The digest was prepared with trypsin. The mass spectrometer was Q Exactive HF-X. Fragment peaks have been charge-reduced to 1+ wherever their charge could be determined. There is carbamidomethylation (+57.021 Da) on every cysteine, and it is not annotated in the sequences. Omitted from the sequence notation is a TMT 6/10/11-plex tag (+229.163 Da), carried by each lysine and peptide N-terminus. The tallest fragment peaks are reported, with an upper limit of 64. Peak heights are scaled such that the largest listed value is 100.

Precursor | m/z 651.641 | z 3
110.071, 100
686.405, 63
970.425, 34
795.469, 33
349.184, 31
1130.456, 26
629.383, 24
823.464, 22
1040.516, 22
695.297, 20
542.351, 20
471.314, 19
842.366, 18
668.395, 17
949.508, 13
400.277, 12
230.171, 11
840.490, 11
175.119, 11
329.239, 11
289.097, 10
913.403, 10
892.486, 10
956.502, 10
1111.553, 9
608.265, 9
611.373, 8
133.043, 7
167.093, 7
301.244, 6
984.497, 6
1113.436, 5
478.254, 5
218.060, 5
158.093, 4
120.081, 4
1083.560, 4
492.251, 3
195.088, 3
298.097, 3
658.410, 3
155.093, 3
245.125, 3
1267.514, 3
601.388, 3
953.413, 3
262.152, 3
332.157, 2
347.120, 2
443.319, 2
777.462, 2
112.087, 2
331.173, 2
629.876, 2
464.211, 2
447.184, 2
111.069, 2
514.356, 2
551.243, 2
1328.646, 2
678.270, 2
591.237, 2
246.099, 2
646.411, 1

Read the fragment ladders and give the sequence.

Charge 3+ and m/z 651.641 put the neutral mass of the precursor at 1951.901 Da.

Here is the y series, read from the C-terminus and starting from water plus a proton (19.018):
y1 175.119: +156.101 = R
y2 262.152: +87.033 = S
y3 349.184: +87.032 = S
y4 464.211: +115.027 = D
y5 551.243: +87.032 = S
y6 608.265: +57.022 = G
y7 695.297: +87.032 = S
y8 842.366: +147.069 = F
y9 913.403: +71.037 = A
y10 970.425: +57.022 = G
y11 1130.456: +160.031 = C(+57.02)
y12 1267.514: +137.058 = H
Mass difference, last y ion to MH+: 685.39 = an open gap

With a proton (1.007) as the starting point, the b ladder from the N-terminus reads:
b1 329.239: +328.232 = V with the terminal +229.16
b2 400.277: +71.038 = A
b3 471.314: +71.037 = A
b4 542.351: +71.037 = A
b5 629.383: +87.032 = S
b6 686.405: +57.022 = G
b7 823.464: +137.059 = H
b9 1040.516: +217.052 = tentatively C(+57.02) + G, order unknown
b10 1111.553: +71.037 = A

The match is VAAASGHCGAFSGSDSSR (calculated mass 1951.901 Da).

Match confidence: 0.99
Fragment assignments: [(110.071, "imm(H)"), (686.405, "b6"), (970.425, "y10"), (795.469, "a7"), (349.184, "y3"), (1130.456, "y11"), (629.383, "b5"), (823.464, "b7"), (1040.516, "b9"), (695.297, "y7"), (542.351, "b4"), (471.314, "b3"), (842.366, "y8"), (668.395, "b6-H2O"), (400.277, "b2"), (230.171, "intact tag"), (175.119, "y1"), (329.239, "b1"), (289.097, "int. CGA"), (913.403, "y9"), (1111.553, "b10"), (608.265, "y6"), (611.373, "b5-H2O"), (133.043, "imm(C(cam))"), (167.093, "int. GH-CO"), (301.244, "a1"), (1113.436, "y11-NH3"), (218.060, "int. CG"), (158.093, "y1-NH3"), (120.081, "imm(F)"), (1083.560, "a10"), (492.251, "b8++"), (195.088, "int. GH"), (298.097, "int. HC"), (658.410, "a6"), (245.125, "y2-NH3"), (1267.514, "y12"), (601.388, "a5"), (262.152, "y2"), (332.157, "y3-NH3"), (347.120, "int. SGSD"), (443.319, "a3"), (112.087, "imm(R-NH3)"), (331.173, "y3-H2O"), (464.211, "y4"), (447.184, "y4-NH3"), (514.356, "a4"), (551.243, "y5"), (678.270, "y7-NH3"), (591.237, "y6-NH3")]